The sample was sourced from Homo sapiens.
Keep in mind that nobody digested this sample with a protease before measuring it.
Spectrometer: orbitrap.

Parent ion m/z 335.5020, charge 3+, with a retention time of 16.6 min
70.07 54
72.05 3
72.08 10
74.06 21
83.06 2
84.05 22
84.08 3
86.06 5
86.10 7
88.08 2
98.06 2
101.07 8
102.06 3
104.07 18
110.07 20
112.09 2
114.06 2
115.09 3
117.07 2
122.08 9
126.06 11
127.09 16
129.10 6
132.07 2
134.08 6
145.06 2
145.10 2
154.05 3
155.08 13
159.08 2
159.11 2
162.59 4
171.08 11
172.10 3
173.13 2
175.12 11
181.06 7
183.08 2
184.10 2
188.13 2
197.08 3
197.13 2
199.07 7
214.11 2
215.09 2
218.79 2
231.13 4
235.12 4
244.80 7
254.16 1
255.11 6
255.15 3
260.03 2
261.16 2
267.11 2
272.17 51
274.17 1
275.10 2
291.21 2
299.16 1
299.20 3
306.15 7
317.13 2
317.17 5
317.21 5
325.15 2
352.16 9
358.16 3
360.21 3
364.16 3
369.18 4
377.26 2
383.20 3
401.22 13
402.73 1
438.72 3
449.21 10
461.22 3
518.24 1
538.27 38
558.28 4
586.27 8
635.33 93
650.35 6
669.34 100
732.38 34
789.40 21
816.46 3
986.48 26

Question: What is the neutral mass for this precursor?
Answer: Computed: 1003.484 Da. Method: (m/z − 1.00728) × 3.

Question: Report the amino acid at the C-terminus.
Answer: Arginine (R)

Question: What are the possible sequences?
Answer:
#1 QSGPPHEPR [0.99]

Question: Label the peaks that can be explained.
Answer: imm(P) 70.07, imm(E-H2O) 84.05, a1 101.07, imm(E) 102.06, imm(H) 110.07, imm(R-NH3) 112.09, int. SG-CO 117.07, int. GP-CO 127.09, int. SG 145.06, int. GP 155.08, y1 175.12, b2-NH3 199.07, int. PH 235.12, y6+++ 244.80, y2-H2O 254.16, b3-H2O 255.11, y2-NH3 255.15, int. HE 267.11, y2 272.17, b4-H2O 352.16, b7-H2O++ 358.16, int. PHE 364.16, y3-H2O 383.20, y3 401.22, y8++ 438.72, b5-H2O 449.21, int. PPHE 461.22, y4 538.27, b6-H2O 586.27, y5 635.33, y6 732.38, y7 789.40